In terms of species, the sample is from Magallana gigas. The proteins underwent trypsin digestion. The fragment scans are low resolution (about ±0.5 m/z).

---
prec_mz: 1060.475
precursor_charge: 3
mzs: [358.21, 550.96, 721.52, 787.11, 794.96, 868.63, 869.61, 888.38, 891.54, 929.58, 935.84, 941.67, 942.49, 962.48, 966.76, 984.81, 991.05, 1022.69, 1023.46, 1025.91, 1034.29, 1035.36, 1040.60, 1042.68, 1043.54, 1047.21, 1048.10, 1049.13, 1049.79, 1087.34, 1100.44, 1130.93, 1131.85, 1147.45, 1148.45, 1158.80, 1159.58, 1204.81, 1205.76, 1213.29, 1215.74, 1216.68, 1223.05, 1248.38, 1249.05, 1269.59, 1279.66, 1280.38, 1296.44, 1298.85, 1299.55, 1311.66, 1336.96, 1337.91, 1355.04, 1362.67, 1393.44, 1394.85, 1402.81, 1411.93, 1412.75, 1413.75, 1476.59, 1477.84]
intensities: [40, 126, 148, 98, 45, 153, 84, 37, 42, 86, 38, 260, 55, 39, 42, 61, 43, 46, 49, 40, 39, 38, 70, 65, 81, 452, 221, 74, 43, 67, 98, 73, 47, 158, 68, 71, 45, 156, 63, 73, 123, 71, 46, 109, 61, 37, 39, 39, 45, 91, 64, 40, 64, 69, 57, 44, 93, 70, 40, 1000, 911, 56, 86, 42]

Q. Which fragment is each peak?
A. y7 (888.38), y9 (1100.44), y9^2 (550.96), y10 (1215.74), y12^2 (721.52), y13^2 (787.11), y14^2 (868.63), y17^2 (1047.21), y19^2 (1147.45), y20^2 (1204.81), y21^2 (1248.38), y22^2 (1298.85), y24^2 (1411.93), y24^3 (941.67), y25^2 (1476.59), b3 (358.21), b10 (1087.34), b18^2 (1040.60), y10 13C (1216.68)

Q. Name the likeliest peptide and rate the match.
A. NNEPETSDSIPFIYMPEDPDPDRIMEK
Match confidence: 0.99
Other contenders: nothing close